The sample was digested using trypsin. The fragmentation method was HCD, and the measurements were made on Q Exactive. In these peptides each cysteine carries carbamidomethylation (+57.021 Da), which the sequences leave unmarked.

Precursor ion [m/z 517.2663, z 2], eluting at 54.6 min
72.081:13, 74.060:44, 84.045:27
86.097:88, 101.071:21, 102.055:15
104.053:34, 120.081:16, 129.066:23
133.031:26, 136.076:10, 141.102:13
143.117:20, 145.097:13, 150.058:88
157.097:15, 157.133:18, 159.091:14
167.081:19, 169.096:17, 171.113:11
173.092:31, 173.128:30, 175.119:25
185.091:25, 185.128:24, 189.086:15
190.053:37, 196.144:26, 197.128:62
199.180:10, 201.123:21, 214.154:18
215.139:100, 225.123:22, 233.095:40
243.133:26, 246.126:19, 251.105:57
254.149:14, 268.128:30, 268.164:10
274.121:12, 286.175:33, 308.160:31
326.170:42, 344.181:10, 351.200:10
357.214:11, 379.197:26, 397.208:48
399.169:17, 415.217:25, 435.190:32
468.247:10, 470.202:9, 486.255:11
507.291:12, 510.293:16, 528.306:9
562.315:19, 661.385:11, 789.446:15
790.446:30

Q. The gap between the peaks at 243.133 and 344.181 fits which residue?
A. A residue mass of 101.048, that of threonine (T), matches the observed gap of 101.048.

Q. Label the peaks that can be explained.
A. {"y1 +M": 150.058, "y2 +T": 251.105, "y4 +PS": 435.190, "b2 +EI": 243.133, "b3 +T": 344.181, "b4 +A": 415.217, "b5 +L": 528.306, "y2-18": 233.095, "b2-18": 225.123, "b3-18": 326.170, "b4-18": 397.208, "b5-18": 510.293, "a1": 102.055, "a2": 215.139, "int. AP-28": 141.102, "int. TA-28": 145.097, "int. PS-28": 157.097, "int. AL-28": 157.133, "int. PS-18": 167.081, "int. AP": 169.096, "int. TA": 173.092, "int. PS": 185.091, "int. AL": 185.128, "int. ST": 189.086, "int. ITA-18": 268.164, "int. ITA": 286.175, "int. TALA": 357.214, "immonium T": 74.060, "immonium E-18": 84.045, "immonium L/I": 86.097, "immonium M": 104.053}

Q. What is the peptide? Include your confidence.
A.
1. EITALAPSTM: 0.99